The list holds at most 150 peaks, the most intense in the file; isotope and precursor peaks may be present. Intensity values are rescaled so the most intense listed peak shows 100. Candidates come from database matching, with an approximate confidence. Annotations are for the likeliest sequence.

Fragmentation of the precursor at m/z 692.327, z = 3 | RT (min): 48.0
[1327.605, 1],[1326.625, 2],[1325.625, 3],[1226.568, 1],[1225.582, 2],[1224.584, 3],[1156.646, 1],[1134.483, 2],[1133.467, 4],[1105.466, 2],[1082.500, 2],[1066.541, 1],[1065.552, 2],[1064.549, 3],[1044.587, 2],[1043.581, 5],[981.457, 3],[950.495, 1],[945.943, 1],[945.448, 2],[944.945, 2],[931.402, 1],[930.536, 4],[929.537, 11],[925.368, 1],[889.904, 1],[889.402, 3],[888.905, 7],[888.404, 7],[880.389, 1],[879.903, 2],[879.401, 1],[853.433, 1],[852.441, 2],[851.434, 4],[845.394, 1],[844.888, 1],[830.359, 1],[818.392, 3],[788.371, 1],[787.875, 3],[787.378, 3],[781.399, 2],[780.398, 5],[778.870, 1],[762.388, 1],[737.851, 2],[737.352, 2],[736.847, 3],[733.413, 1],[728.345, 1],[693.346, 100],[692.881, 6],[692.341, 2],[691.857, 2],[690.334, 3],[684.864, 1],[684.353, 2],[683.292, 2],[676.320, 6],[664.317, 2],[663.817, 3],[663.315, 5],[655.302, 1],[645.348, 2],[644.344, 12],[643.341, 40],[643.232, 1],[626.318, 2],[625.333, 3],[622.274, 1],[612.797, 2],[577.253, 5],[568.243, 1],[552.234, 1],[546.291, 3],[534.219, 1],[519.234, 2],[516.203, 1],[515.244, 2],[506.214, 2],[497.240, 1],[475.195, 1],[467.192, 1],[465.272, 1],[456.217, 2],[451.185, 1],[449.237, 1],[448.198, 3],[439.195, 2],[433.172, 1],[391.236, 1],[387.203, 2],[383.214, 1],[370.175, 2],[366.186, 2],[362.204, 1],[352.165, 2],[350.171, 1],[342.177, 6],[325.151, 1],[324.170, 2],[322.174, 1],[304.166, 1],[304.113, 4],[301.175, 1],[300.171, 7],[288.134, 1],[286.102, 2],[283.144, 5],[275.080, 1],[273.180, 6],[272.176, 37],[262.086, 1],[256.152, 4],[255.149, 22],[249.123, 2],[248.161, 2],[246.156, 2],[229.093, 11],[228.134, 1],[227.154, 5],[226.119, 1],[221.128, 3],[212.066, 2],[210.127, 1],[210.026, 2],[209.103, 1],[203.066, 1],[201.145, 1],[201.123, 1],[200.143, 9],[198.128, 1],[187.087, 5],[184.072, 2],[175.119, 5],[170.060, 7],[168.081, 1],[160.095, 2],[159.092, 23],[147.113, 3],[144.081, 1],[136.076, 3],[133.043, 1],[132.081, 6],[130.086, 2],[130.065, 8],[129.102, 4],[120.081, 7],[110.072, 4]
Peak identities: y1 at 147.11, y2 at 248.16, y3 at 362.20, y4 at 449.24, y5 at 546.29, y6 at 643.34, y6^2+ at 322.17, y7 at 780.40, y8 at 851.43, y9 at 950.50, y10 at 1064.55, y11 at 1224.58, y11^2+ at 612.80, y12 at 1325.63, y12^2+ at 663.32, y13^2+ at 736.85, y14^2+ at 787.38, y15^2+ at 844.89, y16^2+ at 888.40, y17^2+ at 944.95, b2 at 300.17, b3 at 387.20, y1-H2O at 129.10, y1-NH3 at 130.09, y6-H2O at 625.33, y6-NH3 at 626.32, y7-H2O at 762.39, y13-NH3^2+ at 728.35, y14-NH3^2+ at 778.87, y16-H2O^2+ at 879.40, a2 at 272.18, int. LS at 201.12, int. SD at 203.07, int. AH at 209.10, int. TF-CO at 221.13, int. TF at 249.12, int. TC[+57.0215] at 262.09, int. C[+57.0215]N at 275.08, int. SDT-H2O at 286.10, int. SDT at 304.11, int. TFT at 350.17, int. SDTF at 451.19, int. TC[+57.0215]NV at 475.20, immonium H at 110.07, immonium F at 120.08, immonium C(cam) at 133.04, immonium W at 159.09, immonium W isotope at 160.10, a2 isotope at 273.18, b2 isotope at 301.18, y6 isotope at 644.34, y6 2nd isotope at 645.35, y12^2+ isotope at 663.82, y12^2+ 2nd isotope at 664.32, y13^2+ isotope at 737.35, y13^2+ 2nd isotope at 737.85, y7 isotope at 781.40, y14^2+ isotope at 787.88, y14^2+ 2nd isotope at 788.37, y15^2+ isotope at 845.39, y8 isotope at 852.44, y16-H2O^2+ isotope at 879.90, y16^2+ isotope at 888.91, y16^2+ 2nd isotope at 889.40, y16^2+ 3rd isotope at 889.90, y17^2+ isotope at 945.45, y17^2+ 2nd isotope at 945.94, y10 isotope at 1065.55, y11 isotope at 1225.58, y12 isotope at 1326.63
Potential peptides:
  WLSDTFTC[+57.0215]NVAHPPSNTK	secure, 99%
PTMs: carbamidomethylation on C8
Elemental formula: C91H135N25O29S
Matched intensity: 46%
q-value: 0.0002
Order not fixed by the main ion series: none

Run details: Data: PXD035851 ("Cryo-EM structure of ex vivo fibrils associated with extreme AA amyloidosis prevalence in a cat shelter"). The sample was obtained from Felis catus. For digestion, trypsin was used. MS2 spectra: HCD, acquired on Q Exactive.